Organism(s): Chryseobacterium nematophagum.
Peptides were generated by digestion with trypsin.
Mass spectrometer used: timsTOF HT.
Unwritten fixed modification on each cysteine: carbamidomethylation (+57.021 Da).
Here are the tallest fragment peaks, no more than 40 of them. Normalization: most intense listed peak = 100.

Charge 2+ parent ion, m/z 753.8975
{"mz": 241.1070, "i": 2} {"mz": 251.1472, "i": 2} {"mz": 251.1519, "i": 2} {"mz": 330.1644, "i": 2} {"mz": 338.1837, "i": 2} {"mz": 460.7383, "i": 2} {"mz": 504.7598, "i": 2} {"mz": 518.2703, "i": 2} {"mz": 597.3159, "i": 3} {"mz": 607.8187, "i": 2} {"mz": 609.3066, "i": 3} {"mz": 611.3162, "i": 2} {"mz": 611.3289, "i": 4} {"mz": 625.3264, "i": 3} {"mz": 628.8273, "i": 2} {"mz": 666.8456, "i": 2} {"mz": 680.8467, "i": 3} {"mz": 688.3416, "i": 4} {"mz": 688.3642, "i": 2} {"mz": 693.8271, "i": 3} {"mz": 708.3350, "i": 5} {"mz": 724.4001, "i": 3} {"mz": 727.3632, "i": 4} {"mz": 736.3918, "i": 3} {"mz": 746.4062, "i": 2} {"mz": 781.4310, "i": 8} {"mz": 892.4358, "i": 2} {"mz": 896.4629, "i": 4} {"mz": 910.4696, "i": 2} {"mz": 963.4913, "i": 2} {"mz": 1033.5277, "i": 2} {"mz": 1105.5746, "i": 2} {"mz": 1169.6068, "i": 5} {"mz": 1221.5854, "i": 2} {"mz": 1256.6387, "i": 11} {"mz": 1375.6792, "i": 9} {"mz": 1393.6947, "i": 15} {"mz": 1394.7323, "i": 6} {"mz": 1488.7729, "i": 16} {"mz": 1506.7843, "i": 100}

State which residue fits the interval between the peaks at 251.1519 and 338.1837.
The difference is 87.0318, which corresponds to serine (S), residue mass 87.0320.

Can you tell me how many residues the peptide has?
13 residues.

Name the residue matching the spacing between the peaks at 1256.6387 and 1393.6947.
Gap of 137.0560 observed, consistent with residue mass 137.0589 for histidine (H).

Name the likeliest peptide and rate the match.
{"LHSMKEGIHAQQK": 0.99}

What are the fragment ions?
251.1519 b2; 338.1837 b3; 597.3159 b5; 607.8187 b11-H2O 2+; 611.3289 y5; 628.8273 y11 2+; 680.8467 b12 2+; 688.3416 y12-H2O 2+; 724.4001 y6; 781.4310 y7; 896.4629 b8; 910.4696 y8; 1033.5277 b9; 1169.6068 y10; 1256.6387 y11; 1375.6792 y12-H2O; 1393.6947 y12; 1506.7843 precursor

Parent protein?
Alpha-S1-casein (CSN1S1, P02662, Bos taurus), residues 135 to 147.

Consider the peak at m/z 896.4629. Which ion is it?
The peak at m/z 896.4629 is b8: the first 8 residues (LHSMKEGI), charge 1+.

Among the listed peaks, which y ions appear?
y5, y6, y7, y8, y10, y11 and y12.